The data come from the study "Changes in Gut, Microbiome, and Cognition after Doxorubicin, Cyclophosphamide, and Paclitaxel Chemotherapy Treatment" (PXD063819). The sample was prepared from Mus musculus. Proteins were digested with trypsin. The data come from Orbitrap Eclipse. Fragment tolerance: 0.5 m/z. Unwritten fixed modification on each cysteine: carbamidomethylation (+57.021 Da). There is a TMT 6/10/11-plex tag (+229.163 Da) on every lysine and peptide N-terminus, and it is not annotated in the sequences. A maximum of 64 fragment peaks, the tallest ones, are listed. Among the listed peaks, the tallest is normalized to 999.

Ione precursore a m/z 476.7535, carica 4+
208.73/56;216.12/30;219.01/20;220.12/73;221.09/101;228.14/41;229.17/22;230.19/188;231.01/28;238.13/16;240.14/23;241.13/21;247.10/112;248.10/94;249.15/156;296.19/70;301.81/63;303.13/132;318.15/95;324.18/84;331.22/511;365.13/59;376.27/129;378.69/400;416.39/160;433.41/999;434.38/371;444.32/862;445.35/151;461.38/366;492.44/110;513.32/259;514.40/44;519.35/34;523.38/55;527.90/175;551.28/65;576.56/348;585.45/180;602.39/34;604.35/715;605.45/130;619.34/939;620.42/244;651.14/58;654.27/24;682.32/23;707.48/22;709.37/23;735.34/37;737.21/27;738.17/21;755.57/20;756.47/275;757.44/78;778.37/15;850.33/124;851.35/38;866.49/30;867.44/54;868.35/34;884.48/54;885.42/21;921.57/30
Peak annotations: 331.22: b1; 376.27: y1; 378.69: y4 2+; 433.41: y2; 434.38: y2 M+1; 444.32: b2; 445.35: b2 M+1; 461.38: b6 2+; 492.44: y6 2+; 527.90: y7 2+; 585.45: y8 2+; 602.39: y3-NH3; 604.35: b3; 605.45: b3 M+1; 619.34: y3; 620.42: y3 M+1; 735.34: b4; 756.47: y4; 757.44: y4 M+1; 850.33: b5; 851.35: b5 M+1; 866.49: y5-H2O; 867.44: y5-NH3; 868.35: y5-NH3 M+1; 884.48: y5; 885.42: y5 M+1; 921.57: b6
Peptide call: TLCMDAVQHWGK - near certain
PTMs: only the fixed ones
Calculated monoisotopic mass: 1902.9850 Da
Precursor error: -0.1 ppm
Bonds covered: 11 of 11
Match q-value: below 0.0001
Protein's organism: Mus musculus